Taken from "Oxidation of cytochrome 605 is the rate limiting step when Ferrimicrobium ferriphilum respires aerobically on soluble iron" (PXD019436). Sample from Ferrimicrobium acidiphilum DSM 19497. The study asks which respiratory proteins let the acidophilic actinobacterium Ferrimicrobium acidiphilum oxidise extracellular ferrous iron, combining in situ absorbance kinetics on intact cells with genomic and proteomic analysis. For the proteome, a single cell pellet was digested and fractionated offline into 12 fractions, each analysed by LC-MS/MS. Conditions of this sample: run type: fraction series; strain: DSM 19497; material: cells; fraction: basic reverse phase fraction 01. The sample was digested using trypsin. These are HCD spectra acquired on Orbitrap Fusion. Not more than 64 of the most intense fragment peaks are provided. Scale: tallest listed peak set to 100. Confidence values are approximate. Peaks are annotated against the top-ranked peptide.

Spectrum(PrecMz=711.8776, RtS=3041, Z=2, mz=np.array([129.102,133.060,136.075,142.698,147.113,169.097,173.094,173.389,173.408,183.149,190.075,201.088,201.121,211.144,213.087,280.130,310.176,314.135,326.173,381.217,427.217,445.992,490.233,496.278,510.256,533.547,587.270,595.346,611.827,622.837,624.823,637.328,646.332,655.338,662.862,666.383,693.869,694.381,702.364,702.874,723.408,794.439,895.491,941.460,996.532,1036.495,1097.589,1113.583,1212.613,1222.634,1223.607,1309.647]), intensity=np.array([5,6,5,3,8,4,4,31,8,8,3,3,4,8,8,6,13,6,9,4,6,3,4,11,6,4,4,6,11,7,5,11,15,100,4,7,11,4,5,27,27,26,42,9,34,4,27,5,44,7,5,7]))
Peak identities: 129.102: y1-H2O | 136.075: imm Y | 147.113: y1 | 173.094: int. TA | 183.149: a2 | 211.144: b2 | 213.087: int. PD | 310.176: y2 | 314.135: int. PDT | 326.173: b3 | 427.217: b4 | 496.278: y4 | 510.256: b5-H2O | 587.270: int. PDTTTA | 595.346: y5 | 646.332: y13-H2O 2+ | 655.338: y13 2+ | 666.383: y6 | 702.874: precursor-H2O 2+ | 723.408: y7 | 794.439: y8 | 895.491: y9 | 996.532: y10 | 1097.589: y11 | 1113.583: b12 | 1212.613: y12 | 1309.647: y13
Best match: LPDTTTAGAVSVYK 0.99
PTMs: none
Formula: C63H103N15O22
Precursor mass error: +0.3 ppm
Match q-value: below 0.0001
Source protein: Periplasmic oligopeptide-binding protein (oppA, A0A0D8FXN5)
Residues: 229-242
Organism: Ferrimicrobium acidiphilum